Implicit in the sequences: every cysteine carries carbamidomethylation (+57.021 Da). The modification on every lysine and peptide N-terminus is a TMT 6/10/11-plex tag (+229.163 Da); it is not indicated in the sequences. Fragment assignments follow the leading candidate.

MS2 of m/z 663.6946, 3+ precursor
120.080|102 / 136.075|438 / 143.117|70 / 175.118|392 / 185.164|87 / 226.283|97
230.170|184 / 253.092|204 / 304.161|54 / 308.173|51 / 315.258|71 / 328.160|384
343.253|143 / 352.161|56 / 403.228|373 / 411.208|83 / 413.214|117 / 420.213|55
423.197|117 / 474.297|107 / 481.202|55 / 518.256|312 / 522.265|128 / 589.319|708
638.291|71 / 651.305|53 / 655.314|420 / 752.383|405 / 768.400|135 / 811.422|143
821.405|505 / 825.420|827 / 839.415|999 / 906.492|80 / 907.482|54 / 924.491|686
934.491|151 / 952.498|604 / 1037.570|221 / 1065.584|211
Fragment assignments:
m/z 136.08: imm(Y)
m/z 175.12: y1
m/z 230.17: cleaved tag
m/z 253.09: int HD
m/z 304.16: y2
m/z 308.17: int GIH
m/z 315.26: a1
m/z 328.16: y5++
m/z 343.25: b1
m/z 352.16: int HDV
m/z 403.23: y3
m/z 413.21: y7++
m/z 423.20: int GIHD
m/z 474.30: b2
m/z 481.20: int HDVE
m/z 518.26: y4
m/z 589.32: b3
m/z 638.29: y5-NH3
m/z 655.31: y5
m/z 752.38: b4
m/z 768.40: y6
m/z 811.42: a5
m/z 821.41: b5-H2O
m/z 825.42: y7
m/z 839.42: b5
m/z 924.49: y8
m/z 934.49: b6-H2O
m/z 952.50: b6
m/z 1037.57: y9
m/z 1065.58: b7
Interpretation: LMDYSLLVGIHDVER
Reliability: secure, 99%
Share of listed intensity explained: 92%
Bonds covered: 14 of 14
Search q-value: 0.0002
Precursor neutral mass: 1988.062 Da

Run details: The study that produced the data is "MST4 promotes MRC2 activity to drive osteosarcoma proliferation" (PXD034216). Species of origin: Homo sapiens. The sample: strain: SaOS-2; material: osteosarcoma cells; tmt mix: MST4 overexpression and empty vector control, three replicates each. Proteins were proteolysed with trypsin. Instrument = Orbitrap Fusion; fragmentation = HCD.